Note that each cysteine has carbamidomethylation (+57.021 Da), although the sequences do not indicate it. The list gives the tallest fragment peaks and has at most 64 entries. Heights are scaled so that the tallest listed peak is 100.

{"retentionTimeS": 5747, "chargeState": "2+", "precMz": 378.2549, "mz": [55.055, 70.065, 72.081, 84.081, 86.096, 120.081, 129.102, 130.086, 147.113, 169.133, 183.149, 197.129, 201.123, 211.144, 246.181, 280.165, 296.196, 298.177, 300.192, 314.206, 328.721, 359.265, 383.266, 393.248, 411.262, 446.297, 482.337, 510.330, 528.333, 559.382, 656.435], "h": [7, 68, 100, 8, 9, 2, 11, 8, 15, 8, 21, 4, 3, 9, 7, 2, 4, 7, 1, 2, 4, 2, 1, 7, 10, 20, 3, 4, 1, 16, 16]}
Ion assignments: y1 +K 147.113; y2 +V 246.181; y3 +L 359.265; y4 +S 446.297; y5 +L 559.382; y6 +P 656.435; y6²⁺ 328.721; b2 +VP 197.129; b5 +LSL 510.330; y1-H2O 129.102; y1-NH3 130.086; a2 169.133; a5 482.337; internal PL-CO 183.149; internal LS 201.123; internal PL 211.144; internal PLS-H2O 280.165; internal LSL-H2O 296.196; internal PLS 298.177; internal SLV 300.192; internal LSL 314.206; internal PLSL 411.262; P immonium 70.065; V immonium 72.081; K-NH3 immonium 84.081; L/I immonium 86.096
Top hit: VPLSLVK
Chance of being right: 50%
Alternatives: VPISLVK - 50%

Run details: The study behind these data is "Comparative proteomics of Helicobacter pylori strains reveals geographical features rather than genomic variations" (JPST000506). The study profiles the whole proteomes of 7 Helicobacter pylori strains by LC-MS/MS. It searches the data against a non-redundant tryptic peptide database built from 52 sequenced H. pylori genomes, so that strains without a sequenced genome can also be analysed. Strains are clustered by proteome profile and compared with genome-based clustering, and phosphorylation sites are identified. Sample details: organism: Helicobacter pylori. Peptides were produced with trypsin as the protease.